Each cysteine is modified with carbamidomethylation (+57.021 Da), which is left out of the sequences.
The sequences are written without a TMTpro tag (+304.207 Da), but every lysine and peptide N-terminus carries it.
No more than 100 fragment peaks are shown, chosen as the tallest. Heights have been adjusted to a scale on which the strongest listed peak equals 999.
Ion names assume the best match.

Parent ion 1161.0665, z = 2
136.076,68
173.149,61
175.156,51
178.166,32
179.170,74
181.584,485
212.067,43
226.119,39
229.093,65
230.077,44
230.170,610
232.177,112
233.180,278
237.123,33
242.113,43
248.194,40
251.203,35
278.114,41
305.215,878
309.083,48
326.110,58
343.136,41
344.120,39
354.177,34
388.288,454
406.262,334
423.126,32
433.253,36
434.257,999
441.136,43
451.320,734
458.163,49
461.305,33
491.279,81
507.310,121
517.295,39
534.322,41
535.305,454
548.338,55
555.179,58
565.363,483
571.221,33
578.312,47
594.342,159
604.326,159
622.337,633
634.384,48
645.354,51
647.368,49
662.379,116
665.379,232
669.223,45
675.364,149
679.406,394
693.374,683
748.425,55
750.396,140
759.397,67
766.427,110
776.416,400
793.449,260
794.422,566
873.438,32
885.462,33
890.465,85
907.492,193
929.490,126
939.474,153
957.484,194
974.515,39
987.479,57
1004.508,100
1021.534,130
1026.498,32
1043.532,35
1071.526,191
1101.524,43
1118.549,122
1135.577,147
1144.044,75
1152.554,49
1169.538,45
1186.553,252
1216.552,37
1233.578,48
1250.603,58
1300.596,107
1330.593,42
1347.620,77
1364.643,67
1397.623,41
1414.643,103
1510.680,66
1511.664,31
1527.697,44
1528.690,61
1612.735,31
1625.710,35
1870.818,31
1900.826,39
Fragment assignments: y1 at 451.320; y2 at 565.363; y3 at 679.406; y4 at 793.449; y5 at 907.492; y6 at 1021.534; y7 at 1135.577; y8 at 1250.603; y9 at 1364.643; y10 at 1527.697; b1 at 434.257; b2 at 535.305; b3 at 622.337; b4 at 693.374; b5 at 794.422; b6 at 957.484; b7 at 1071.526; b8 at 1186.553; b9 at 1300.596; b10 at 1414.643; b11 at 1528.690; b14 at 1870.818; y2-NH3 at 548.338; y3-NH3 at 662.379; y5-NH3 at 890.465; y6-NH3 at 1004.508; y7-NH3 at 1118.549; y8-NH3 at 1233.578; y9-NH3 at 1347.620; b2-H2O at 517.295; b3-H2O at 604.326; b4-H2O at 675.364; b5-H2O at 776.416; b6-H2O at 939.474; b8-NH3 at 1169.538; b10-NH3 at 1397.623; b11-H2O at 1510.680; b11-NH3 at 1511.664; b12-NH3 at 1625.710; a1 at 406.262; a2 at 507.310; a3 at 594.342; a4 at 665.379; a5 at 766.427; a6 at 929.490; a7 at 1043.532; p-NH3++ at 1152.554; int NN at 229.093; int ND at 230.077; int YN at 278.114; int NNN at 343.136; int NDN at 344.120; int NDNN at 458.163; immonium Y at 136.076; whole tag at 305.215
Leading candidate: ETSATYNDNNNNNNK (confidence 99%)
Precursor error: +0.3 ppm
Matched intensity: 74%
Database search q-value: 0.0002
Order taken from the database: none

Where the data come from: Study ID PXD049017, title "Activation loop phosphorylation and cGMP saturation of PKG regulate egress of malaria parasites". The sample derives from Plasmodium falciparum 3D7. Sample details: strain: 3D7; material: schizonts; treatment: compound 2 for 2 h then washout for 15 min; extract: phosphopeptides (SMOAC TiO2 and Fe-NTA), high pH reversed-phase fraction; tmt mix: PKG-GFP control, pkg T695A and pkg T695E lines (rapamycin treated), 3 biological x 2 technical replicates; fraction: 4. Enzyme: trypsin. Spectra were acquired by HCD fragmentation; the instrument was Orbitrap Eclipse.